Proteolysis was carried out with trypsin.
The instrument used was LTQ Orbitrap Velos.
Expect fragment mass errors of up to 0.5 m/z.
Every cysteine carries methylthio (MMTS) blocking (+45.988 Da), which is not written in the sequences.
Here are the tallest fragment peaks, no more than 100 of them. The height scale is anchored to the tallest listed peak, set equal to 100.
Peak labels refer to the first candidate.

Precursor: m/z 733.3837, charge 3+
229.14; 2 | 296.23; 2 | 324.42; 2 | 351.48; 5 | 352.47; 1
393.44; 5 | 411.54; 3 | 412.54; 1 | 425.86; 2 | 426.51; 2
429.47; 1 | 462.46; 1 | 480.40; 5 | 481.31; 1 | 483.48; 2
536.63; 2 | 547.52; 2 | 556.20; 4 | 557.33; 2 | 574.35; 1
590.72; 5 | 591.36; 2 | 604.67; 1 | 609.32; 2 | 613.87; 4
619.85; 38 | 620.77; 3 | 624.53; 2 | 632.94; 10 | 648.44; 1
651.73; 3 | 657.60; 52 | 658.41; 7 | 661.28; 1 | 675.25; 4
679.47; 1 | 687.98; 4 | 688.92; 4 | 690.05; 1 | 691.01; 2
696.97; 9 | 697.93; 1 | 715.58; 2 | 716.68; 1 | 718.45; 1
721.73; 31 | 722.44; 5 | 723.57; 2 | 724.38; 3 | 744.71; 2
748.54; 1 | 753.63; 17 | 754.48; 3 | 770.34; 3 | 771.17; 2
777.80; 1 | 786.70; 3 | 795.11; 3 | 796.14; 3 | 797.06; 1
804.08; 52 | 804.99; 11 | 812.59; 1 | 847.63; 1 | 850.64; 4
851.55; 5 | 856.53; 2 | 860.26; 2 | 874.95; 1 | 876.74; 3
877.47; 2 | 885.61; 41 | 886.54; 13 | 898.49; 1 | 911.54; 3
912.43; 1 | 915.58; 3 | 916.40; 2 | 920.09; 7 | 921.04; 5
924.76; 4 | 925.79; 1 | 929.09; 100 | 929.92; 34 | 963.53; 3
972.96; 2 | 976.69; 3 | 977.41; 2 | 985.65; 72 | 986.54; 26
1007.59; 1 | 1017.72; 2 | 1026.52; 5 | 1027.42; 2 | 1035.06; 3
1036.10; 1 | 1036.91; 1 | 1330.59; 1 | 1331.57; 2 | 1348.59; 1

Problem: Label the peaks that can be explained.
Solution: 351.48 = y3, 480.40 = y4, 722.44 = y6, 850.64 = y7, 425.86 = y7 2+, 547.52 = y9 2+, 632.94 = y11 2+, 696.97 = y12 2+, 753.63 = y13 2+, 804.08 = y14 2+, 885.61 = y15 2+, 929.09 = y16 2+, 619.85 = y16 3+, 985.65 = y17 2+, 657.60 = y17 3+, 860.26 = b15 2+, 924.76 = b16 2+, 352.47 = y3 iso1, 481.31 = y4 iso1, 723.57 = y6 iso1

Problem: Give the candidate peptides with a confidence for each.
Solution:
1. EVISYTLQGNKDKIEEGFK | 99%

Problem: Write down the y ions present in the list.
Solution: y3, y4, y6, y7, y9, y11, y12, y13, y14, y15, y16 and y17.

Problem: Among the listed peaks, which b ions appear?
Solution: b15 and b16.

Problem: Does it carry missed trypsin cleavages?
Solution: The chain stayed uncut after K11 and K13, which makes 2.